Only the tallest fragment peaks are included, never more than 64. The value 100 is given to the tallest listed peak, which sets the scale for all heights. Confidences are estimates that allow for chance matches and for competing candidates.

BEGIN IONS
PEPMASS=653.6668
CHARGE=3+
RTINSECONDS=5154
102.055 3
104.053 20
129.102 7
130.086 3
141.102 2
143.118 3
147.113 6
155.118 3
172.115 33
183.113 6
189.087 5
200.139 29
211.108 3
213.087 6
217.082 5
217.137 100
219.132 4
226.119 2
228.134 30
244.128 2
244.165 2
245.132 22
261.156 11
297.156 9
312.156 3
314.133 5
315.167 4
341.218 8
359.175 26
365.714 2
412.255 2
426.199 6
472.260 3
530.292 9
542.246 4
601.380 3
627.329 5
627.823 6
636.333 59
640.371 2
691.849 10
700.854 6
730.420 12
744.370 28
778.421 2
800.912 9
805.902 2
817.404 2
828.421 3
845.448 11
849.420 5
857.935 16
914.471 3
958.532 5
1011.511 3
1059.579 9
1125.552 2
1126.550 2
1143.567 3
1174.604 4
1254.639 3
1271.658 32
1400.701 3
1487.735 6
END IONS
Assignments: 147.11 y1+, 261.16 y2+, 601.38 y5+, 730.42 y6+, 365.71 y6++, 845.45 y7+, 958.53 y8+, 1059.58 y9+, 530.29 y9++, 1174.60 y10+, 1271.66 y11+, 636.33 y11++, 1400.70 y12+, 700.85 y12++, 1487.74 y13+, 744.37 y13++, 800.91 y14++, 857.94 y15++, 914.47 y16++, 245.13 b2+, 359.18 b3+, 472.26 b4+, 129.10 y1-H2O+, 130.09 y1-NH3+, 244.13 y2-NH3+, 828.42 y7-NH3+, 1254.64 y11-NH3+, 627.33 y11-H2O++, 627.82 y11-NH3++, 691.85 y12-H2O++, 849.42 y15-NH3++, 217.14 a2+, 189.09 SE-CO internal, 200.14 IN-CO internal, 213.09 PD internal, 217.08 SE internal, 228.13 IN internal, 297.16 NLS-H2O internal, 314.13 SEP internal, 315.17 NLS internal, 341.22 INL internal, 542.25 PDTID internal, 102.06 imm E, 104.05 imm M
Likeliest peptide: MINLSEPDTIDERAINK
Estimated confidence: near certain, 99%
PTMs: none
Molecular formula: C82H139N23O30S
Calculated monoisotopic mass: 1957.9779 Da
Precursor error: +0.3 ppm
Matched intensity: 86%
From protein: Plastin-1 (PLS1, Q14651)
Position in protein: 168-184
Precursor neutral mass: 1957.979 Da
Residues the ladder does not order: R13-I15

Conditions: Sample: Homo sapiens. Recorded for this sample: method: Q Exactive, LC-MS/MS. For digestion, trypsin was used. Fragmentation method: HCD.